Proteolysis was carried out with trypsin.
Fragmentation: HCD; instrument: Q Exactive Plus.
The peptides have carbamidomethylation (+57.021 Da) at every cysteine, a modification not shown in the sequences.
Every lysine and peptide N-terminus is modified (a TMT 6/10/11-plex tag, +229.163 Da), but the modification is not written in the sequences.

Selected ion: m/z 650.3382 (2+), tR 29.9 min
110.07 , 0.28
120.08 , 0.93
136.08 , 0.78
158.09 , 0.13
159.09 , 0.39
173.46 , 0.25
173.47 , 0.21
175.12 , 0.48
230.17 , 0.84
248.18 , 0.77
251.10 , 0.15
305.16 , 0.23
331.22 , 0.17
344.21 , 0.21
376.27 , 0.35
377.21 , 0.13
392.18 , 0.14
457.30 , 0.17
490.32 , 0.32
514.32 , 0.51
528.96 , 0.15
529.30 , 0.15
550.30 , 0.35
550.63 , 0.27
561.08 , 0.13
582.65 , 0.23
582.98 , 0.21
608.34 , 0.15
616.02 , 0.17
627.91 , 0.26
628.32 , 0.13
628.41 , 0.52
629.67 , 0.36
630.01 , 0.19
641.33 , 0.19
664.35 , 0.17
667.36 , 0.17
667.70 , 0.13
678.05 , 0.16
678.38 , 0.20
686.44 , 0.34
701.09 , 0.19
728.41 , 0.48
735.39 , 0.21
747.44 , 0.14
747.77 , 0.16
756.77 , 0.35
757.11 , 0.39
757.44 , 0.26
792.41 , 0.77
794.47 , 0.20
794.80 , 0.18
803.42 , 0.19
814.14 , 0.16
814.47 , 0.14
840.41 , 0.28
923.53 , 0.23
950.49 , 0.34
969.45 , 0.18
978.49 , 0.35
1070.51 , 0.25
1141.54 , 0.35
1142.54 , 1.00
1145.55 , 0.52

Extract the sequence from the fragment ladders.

The precursor has m/z 650.3382 and charge 2+, which gives a neutral mass of 1298.662 Da.

y ladder, read from the C-terminal end, beginning with water plus a proton (19.018):
y1 175.12: +156.10 = R
y? 840.41: +665.29 = a stretch of undetermined residues
y? 969.45: +129.04 = E
Remaining mass between the last y ion and MH+: 330.22 = T with the terminal +229.16

b ladder as read from the N-terminus, with a proton (1.007) as the base:
b1 331.22: +330.21 = T with the terminal +229.16
b? 664.35: +333.13 = maybe F + W, or M(+15.99) + W; order not shown
b? 735.39: +71.04 = A
b? 792.41: +57.02 = G
b? 978.49: +186.08 = W
The whole peptide (MH+ - H2O) lies 303.17 above the last b ion, matching maybe F + R; order not shown

Given the precursor mass, the b ion at 664.35 and the y ion at 840.41 break bonds that are 204.08 apart: maybe F + G; order not shown
Given the precursor mass, the b ion at 978.49 and the y ion at 175.12 break bonds that are 147.07 apart: F

These steps get as far as TE<gap 204.08>AGWFR, leaving the gaps open.

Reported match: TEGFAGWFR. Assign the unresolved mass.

204.08 Da is GF, whose residues add up to 204.090.
Whole peptide: calculated 1298.661 Da, measured 1298.662.

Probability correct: 99%
Assigned peaks:
120.08  imm. F
230.17  whole tag
792.41  b6+
175.12  y1+
159.09  imm. W
978.49  b7+
950.49  a7+
840.41  y7+
305.16  y2-NH3+
735.39  b5+
641.33  precursor-H2O++
969.45  y8+
664.35  b4+
331.22  b1+
158.09  y1-NH3+